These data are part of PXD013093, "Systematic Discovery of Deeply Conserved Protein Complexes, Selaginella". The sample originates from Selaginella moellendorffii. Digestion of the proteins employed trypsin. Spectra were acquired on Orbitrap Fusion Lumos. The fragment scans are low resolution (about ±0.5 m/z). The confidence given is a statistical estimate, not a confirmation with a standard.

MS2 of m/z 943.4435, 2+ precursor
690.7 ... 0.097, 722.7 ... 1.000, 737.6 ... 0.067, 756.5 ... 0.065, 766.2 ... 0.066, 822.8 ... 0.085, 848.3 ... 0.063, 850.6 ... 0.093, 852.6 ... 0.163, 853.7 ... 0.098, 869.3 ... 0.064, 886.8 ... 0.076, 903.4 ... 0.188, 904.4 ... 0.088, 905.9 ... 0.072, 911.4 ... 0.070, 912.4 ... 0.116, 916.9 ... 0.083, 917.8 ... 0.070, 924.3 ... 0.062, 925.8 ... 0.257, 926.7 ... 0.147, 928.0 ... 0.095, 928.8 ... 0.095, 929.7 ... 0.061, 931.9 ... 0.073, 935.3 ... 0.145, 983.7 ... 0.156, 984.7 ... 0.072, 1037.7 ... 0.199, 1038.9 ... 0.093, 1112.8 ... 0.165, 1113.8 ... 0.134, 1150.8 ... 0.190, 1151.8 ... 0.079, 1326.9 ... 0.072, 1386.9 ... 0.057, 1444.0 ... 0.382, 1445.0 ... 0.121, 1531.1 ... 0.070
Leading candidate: ELTSEDVEMGFDITATK 90%
Molecular formula: C80H128N18O32S | Monoisotopic mass: 1884.8663 Da | Precursor mass error: +3.3 ppm | Backbone bonds with an ion: 5 of 16 | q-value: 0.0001 | Order taken from the database: E1-L2, T3-E5, D6-V7, G10-K17
Peak labels: 756.5 is b7-H2O, 822.8 is y15 2+, 852.6 is y8, 853.7 is y8 isotope, 903.4 is b8, 904.4 is b8 isotope, 983.7 is y9, 984.7 is y9 isotope, 1112.8 is y10, 1113.8 is y10 isotope, 1326.9 is y12